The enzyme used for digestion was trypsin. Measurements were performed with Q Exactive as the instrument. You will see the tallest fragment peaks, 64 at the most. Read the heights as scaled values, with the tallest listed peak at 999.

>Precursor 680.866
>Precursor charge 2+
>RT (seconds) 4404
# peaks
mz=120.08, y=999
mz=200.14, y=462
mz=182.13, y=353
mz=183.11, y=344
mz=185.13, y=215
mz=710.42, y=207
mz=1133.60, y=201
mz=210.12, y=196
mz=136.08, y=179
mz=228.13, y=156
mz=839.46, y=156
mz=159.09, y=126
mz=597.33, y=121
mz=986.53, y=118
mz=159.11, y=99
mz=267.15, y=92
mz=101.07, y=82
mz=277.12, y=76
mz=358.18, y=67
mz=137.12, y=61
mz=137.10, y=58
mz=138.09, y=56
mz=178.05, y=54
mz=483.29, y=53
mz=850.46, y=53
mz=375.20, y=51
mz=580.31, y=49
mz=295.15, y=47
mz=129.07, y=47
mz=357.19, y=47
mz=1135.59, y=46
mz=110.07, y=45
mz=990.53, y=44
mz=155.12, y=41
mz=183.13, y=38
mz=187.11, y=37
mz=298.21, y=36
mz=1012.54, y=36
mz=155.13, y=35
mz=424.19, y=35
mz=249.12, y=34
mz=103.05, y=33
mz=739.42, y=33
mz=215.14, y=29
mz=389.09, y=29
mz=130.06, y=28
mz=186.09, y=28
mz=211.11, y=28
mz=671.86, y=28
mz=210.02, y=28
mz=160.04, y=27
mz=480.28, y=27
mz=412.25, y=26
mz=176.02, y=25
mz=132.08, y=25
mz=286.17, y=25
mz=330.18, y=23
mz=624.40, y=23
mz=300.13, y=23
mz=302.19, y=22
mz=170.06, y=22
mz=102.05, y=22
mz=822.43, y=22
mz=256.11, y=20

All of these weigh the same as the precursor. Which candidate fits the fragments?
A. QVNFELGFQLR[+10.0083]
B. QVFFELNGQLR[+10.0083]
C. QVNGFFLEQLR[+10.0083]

B. The b and y ions that match come to 4 for A, 10 for B and 4 for C.

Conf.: confident, 99%
Peak identities:
120.08: F immonium
200.14: a2
185.13: y1
710.42: y6
1133.60: y9
210.12: b2-H2O
228.13: b2
839.46: y7
597.33: y5
986.53: y8
267.15: int. FF-CO
101.07: a1
277.12: int. FE
358.18: b3-NH3
483.29: y4
375.20: b3
580.31: y5-NH3
295.15: int. FF
357.19: b3-H2O
298.21: y2
424.19: int. FFE
249.12: int. FE-CO
186.09: int. GQ
211.11: b2-NH3
671.86: parent-H2O²⁺
300.13: int. NGQ
102.05: E immonium
822.43: y7-NH3